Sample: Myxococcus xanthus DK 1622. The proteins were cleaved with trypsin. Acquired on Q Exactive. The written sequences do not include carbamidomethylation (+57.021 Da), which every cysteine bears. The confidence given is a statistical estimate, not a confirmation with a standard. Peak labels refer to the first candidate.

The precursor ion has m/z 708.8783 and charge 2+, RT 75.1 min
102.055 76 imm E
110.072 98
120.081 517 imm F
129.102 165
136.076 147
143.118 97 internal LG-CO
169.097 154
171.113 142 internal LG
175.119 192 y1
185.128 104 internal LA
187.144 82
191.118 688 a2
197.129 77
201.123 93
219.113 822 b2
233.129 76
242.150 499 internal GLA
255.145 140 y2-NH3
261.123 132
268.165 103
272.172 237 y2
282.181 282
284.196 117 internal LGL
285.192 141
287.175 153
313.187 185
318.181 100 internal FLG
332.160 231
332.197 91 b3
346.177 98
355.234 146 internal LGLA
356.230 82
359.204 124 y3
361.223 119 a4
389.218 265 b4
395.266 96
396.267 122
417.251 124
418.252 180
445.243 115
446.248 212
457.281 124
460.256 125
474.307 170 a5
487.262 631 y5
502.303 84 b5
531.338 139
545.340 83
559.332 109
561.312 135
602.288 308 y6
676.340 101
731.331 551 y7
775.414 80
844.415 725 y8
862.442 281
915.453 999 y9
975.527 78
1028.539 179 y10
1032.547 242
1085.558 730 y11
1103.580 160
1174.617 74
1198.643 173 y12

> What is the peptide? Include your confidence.
AFLGLALEDGASPR
Chance of being right: 0.99
Competing matches: none found

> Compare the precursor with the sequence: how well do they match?
The error is +0.8 ppm relative to the theoretical m/z of 708.8777.